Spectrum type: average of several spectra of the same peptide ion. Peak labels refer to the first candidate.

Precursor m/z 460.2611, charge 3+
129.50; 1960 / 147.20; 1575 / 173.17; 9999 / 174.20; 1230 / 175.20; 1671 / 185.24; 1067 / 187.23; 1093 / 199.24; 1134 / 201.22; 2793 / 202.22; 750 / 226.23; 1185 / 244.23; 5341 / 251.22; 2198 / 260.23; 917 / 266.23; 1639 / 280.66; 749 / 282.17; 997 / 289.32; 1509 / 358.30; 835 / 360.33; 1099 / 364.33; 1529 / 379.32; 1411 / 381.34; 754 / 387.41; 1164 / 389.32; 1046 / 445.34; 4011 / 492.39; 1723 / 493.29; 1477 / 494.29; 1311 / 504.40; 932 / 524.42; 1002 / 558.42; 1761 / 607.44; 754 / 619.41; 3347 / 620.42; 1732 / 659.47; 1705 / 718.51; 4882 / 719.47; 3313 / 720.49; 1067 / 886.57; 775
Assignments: 147.20 is y1, 199.24 is a2, 226.23 is y2-H2O, 244.23 is y2, 358.30 is y3, 364.33 is b3, 445.34 is y4, 492.39 is b4, 558.42 is y5, 659.47 is y6
Match: LLHQIDTLSNPK 0.99
Elemental formula: C61H103N17O19
Share of listed intensity explained: 28%
Bond coverage: 8 of 11

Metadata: The sample comes from Zea mays. These are HCD spectra. MS2 resolution: low (0.5 m/z tolerance).